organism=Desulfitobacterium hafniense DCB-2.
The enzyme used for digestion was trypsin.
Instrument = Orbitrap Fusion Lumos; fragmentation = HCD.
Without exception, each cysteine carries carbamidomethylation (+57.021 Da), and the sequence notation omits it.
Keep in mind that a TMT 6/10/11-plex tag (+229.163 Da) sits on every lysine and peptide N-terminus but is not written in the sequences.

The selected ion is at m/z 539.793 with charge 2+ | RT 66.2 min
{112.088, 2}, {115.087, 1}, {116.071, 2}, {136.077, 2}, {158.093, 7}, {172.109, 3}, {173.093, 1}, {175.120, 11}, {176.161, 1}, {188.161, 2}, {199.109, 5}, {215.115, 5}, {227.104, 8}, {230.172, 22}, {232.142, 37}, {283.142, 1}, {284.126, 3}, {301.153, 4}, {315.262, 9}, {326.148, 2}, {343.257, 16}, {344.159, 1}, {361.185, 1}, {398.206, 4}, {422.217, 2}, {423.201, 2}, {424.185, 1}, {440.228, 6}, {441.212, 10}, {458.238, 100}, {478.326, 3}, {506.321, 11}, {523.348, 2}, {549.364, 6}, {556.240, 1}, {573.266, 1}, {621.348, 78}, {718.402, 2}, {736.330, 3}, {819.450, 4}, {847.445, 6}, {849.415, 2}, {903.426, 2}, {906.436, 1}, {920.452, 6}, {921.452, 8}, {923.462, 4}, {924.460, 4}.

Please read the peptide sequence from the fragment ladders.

The precursor at m/z 539.793 with charge 2+ has a neutral mass of 1077.571 Da.

The y series is read from the C-terminus and starts from water plus a proton (19.018):
y1 175.120: +156.102 = R
y2 232.142: +57.022 = G
y3 361.185: +129.043 = E
y4 458.238: +97.053 = P
y5 573.266: +115.028 = D
y6 736.330: +163.064 = Y
Gap between the last y ion and the whole peptide (MH+): 342.25 = L/I with the terminal +229.16

b ions read from the N-terminal end; the starting point is a proton (1.007):
b1 343.257: +342.250 = L/I with the terminal +229.16
b2 506.321: +163.064 = Y
b3 621.348: +115.027 = D
b4 718.402: +97.054 = P
b5 847.445: +129.043 = E
Subtract the last b ion from the whole peptide (MH+, less water): 213.12 = a gap that could be G + R, or N + V

The matching sequence is LYDPEGR, which has a calculated mass of 1077.566 Da. Caveat: nothing in these steps tells L from I.

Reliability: high
Assigned peaks: Imm-R-NH3 (112.088), Imm-Y (136.077), y(1)-NH3 (158.093), y(1) (175.120), int. PE-CO (199.109), y(2)-NH3 (215.115), int. PE (227.104), intact tag (230.172), y(2) (232.142), int. PEG (284.126), a(1) (315.262), b(1) (343.257), y(3)-NH3 (344.159), y(3) (361.185), y(4)-H2O (440.228), y(4)-NH3 (441.212), y(4) (458.238), a(2) (478.326), b(2) (506.321), y(5)-NH3 (556.240), y(5) (573.266), b(3) (621.348), b(4) (718.402), y(6) (736.330), a(5) (819.450), b(5) (847.445)